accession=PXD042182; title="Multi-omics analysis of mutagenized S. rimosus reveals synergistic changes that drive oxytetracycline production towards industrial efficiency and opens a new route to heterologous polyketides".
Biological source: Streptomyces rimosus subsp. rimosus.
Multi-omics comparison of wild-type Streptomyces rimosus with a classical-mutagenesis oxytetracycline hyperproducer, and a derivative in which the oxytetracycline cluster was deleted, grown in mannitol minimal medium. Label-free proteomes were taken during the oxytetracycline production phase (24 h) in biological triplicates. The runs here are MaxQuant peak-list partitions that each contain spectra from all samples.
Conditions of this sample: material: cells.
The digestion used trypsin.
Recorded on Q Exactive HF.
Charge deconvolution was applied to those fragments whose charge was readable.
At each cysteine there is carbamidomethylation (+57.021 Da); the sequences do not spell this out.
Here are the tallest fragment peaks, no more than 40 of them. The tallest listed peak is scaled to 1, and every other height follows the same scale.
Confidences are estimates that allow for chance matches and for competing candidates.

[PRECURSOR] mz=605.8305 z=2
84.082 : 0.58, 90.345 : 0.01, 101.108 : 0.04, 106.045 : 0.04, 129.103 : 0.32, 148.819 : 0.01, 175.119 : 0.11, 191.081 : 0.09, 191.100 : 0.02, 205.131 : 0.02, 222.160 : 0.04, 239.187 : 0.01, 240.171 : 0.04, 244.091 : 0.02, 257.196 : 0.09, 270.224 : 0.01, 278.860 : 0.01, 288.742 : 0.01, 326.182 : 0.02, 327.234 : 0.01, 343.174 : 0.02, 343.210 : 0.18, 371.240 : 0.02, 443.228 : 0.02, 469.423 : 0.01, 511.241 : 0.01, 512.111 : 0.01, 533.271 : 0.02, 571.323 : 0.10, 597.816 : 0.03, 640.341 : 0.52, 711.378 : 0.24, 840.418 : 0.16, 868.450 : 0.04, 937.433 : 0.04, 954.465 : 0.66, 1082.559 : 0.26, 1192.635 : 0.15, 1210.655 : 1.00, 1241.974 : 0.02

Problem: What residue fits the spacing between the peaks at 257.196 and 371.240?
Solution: With a residue mass of 114.043, asparagine (N) matches the gap of 114.044.

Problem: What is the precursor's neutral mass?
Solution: Neutral mass: 1209.646 Da; formula: (m/z − 1.00728) × 2.

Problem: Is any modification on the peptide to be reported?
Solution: No, none to report.

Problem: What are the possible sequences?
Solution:
#1 KKNEAPAEPAR	near certain, 99%

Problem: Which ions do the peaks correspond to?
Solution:
84.082,immonium K-17
101.108,a1
175.119,y1
239.187,b2-18
240.171,b2-17
244.091,int. NE
257.196,b2
326.182,y3-17
343.210,y3
371.240,b3
443.228,int. KNEA
533.271,y10-17^2+
571.323,b5
640.341,y6
711.378,y7
840.418,y8
868.450,b8
937.433,y9-17
954.465,y9
1082.559,y10
1210.655,parent

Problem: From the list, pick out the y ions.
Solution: y1, y3, y6, y7, y8, y9 and y10.

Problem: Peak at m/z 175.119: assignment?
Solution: The ion at m/z 175.119 is y1, corresponding to the last residue (R), charge 1+.

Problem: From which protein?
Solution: DUF3710 domain-containing protein (SRIMR7_09885, A0ABY3YWY0), residues 6 to 16.